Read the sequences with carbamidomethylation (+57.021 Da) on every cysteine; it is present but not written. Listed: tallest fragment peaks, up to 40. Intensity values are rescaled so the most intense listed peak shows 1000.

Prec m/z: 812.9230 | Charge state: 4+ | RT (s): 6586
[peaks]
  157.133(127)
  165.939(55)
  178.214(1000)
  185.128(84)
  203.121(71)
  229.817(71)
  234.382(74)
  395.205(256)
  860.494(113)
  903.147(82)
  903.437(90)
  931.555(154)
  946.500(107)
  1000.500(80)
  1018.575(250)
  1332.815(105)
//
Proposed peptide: ALMVEWTDEFKNDPQLSLISAMIK[GG]NLK (prob. 0.55)
Interpreted peaks: 157.133 = a2+ | 185.128 = b2+ | 860.494 = y6+ | 931.555 = y7+ | 1018.575 = y8+

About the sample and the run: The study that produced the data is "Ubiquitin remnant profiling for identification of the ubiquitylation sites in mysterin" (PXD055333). Sample source (organism): Homo sapiens. Recorded for this sample: strain: HEK293T; material: cells; genotype: mysterin RING finger and RZ finger mutant (H4014N/H4509A) overexpression; extract: K-ε-GG ubiquitin remnant peptide enrichment. Digestion was done with trypsin. MS/MS on Orbitrap Fusion Lumos, fragmentation by HCD.